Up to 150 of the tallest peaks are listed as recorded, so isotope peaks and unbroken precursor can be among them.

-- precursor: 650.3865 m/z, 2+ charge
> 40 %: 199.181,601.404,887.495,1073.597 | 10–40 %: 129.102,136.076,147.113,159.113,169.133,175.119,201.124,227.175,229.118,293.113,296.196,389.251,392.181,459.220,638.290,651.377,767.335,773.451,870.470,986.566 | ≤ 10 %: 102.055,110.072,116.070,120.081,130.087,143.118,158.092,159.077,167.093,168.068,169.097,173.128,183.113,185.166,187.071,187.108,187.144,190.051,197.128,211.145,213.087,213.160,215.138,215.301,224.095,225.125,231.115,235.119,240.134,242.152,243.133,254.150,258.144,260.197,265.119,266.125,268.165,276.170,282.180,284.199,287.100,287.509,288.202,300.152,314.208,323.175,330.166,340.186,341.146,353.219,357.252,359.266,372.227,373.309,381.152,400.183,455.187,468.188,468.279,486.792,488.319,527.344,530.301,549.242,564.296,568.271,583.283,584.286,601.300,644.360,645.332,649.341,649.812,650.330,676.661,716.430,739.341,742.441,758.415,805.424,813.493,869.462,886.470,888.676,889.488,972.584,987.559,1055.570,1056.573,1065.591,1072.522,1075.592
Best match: IISVNGDLVTIR (very high)
Chemical formula: C57H102N16O18 | Calculated monoisotopic mass: 1298.7558 Da | Mass error: +2.0 ppm | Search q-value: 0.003 | Source protein: Fatty acid-binding protein, adipocyte (Fabp4, P04117) | Protein positions: 42-53 | Peptide ends: one end was not made by the enzyme
Interpreted peaks: 158.092 [y1-17]; 159.113 [internal SV-28]; 169.097 [internal SV-18]; 173.128 [internal IS-28]; 175.119 [y1]; 183.113 [internal IS-18]; 185.166 [internal LV-28]; 187.108 [internal SV]; 187.144 [internal TI-28]; 197.128 [internal TI-18]; 199.181 [a2]; 201.124 [internal IS]; 213.160 [internal LV]; 215.138 [internal TI]; 227.175 [b2]; 229.118 [internal DL]; 287.100 [internal NGD]; 288.202 [y2]; 296.196 [b3-18]; 314.208 [b3]; 372.227 [y3-17]; 389.251 [y3]; 400.183 [internal NGDL]; 488.319 [y4]; 601.404 [y5]; 716.430 [y6]; 773.451 [y7]; 870.470 [y8-17]; 887.495 [y8]; 986.566 [y9]; 1073.597 [y10]

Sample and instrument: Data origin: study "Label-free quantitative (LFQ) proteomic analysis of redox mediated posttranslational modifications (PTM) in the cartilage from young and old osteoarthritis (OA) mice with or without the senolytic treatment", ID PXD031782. Taxonomy: Mus musculus. Experimental condition: strain: C57BL/6; material: knee joint cartilage; health: osteoarthritis (anterior cruciate ligament transection). Digest: trypsin. Acquisition was done on Q Exactive HF.